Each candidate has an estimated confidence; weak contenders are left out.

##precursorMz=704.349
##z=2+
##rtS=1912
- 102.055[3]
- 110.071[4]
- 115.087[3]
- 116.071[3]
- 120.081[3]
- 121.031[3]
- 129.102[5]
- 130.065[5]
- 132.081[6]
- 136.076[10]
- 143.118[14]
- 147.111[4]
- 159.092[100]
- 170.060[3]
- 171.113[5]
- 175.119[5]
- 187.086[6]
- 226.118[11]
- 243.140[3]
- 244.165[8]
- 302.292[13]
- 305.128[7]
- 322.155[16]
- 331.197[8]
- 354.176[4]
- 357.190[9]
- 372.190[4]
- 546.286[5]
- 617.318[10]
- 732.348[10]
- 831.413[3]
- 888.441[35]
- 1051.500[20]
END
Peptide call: GIWYGVDASQSPK (near certain)
Mods: none; Monoisotopic mass: 1406.6830 Da; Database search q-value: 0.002; From protein: Adenylate kinase (ADK1, A0A9P6XJT8); Observed mass: 1406.683 Da; Residues whose order the peaks leave open: G1-I2, S9-Q10
Interpreted peaks:
147.111,y1
244.165,y2
331.197,y3
546.286,y5
617.318,y6
732.348,y7
831.413,y8
888.441,y9
1051.500,y10
171.113,b2
357.190,b3
129.102,y1-H2O
143.118,a2
136.076,imm Y
159.092,imm W

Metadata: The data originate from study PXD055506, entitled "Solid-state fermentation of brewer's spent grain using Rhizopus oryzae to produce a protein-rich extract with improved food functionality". The study covers Hordeum vulgare and Rhizopus arrhizus. Proteins extracted in iST PreOmics Lyse buffer with focused ultrasonication, digested with the iST PreOmics kit; LC-MS/MS on a Q Exactive HF. Conditions of this sample: treatment: solid-state fermentation with Rhizopus oryzae; material: brewer's spent grain. The proteins underwent trypsin digestion. The mass spectrometer used was Q Exactive HF, with HCD as the fragmentation method.